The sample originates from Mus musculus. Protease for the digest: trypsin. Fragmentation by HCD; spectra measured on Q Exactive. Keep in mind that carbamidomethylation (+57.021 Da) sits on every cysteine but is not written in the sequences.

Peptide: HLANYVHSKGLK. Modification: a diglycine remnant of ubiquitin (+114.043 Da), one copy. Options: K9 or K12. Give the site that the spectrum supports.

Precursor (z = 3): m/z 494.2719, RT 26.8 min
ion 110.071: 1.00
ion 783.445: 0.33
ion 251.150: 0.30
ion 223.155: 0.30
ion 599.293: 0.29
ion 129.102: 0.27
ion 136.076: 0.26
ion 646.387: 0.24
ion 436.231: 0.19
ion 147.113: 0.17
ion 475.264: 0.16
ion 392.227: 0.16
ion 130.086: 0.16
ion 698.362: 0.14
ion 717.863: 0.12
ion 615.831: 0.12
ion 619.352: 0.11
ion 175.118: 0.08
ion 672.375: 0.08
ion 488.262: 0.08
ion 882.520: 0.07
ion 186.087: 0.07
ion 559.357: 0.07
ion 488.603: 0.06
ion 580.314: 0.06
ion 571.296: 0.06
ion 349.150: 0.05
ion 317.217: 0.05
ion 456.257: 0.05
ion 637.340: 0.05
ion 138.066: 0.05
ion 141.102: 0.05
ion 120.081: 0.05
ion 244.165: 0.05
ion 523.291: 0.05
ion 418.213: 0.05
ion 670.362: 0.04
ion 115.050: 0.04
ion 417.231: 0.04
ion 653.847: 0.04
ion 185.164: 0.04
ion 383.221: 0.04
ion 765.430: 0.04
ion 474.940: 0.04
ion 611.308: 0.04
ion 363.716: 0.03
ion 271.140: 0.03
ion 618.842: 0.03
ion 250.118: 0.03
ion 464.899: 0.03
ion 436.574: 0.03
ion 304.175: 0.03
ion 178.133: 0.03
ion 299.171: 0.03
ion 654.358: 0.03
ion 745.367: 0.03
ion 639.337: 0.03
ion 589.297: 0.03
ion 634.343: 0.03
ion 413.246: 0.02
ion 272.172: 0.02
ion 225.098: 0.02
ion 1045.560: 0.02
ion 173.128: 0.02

K9 is the modified position, so the peptide reads HLANYVHSK(gg)GLK. Modification at K9 explains y1+ at 147.113, y3+ at 317.217 and b10++ at 611.308; modification at K12 does not.

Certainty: near certain
Fragment assignments: y1+ at 147.11; y3+ at 317.22; y4+ at 559.36; y5+ at 646.39; y6+ at 783.45; y6++ at 392.23; y7+ at 882.52; y8++ at 523.29; y9++ at 580.31; y10++ at 615.83; y11++ at 672.38; b2+ at 251.15; b4+ at 436.23; b5+ at 599.29; b6+ at 698.36; b7++ at 418.21; b10++ at 611.31; y1-H2O+ at 129.10; y1-NH3+ at 130.09; y6-H2O+ at 765.43; y6-H2O++ at 383.22; b3-H2O+ at 304.18; a2+ at 223.16; a5+ at 571.30; a6+ at 670.36; parent-H2O+++ at 488.26; int(AN) at 186.09; int(HS) at 225.10; int(LAN) at 299.17; int(ANY) at 349.15; Imm-H at 110.07; Imm-Y at 136.08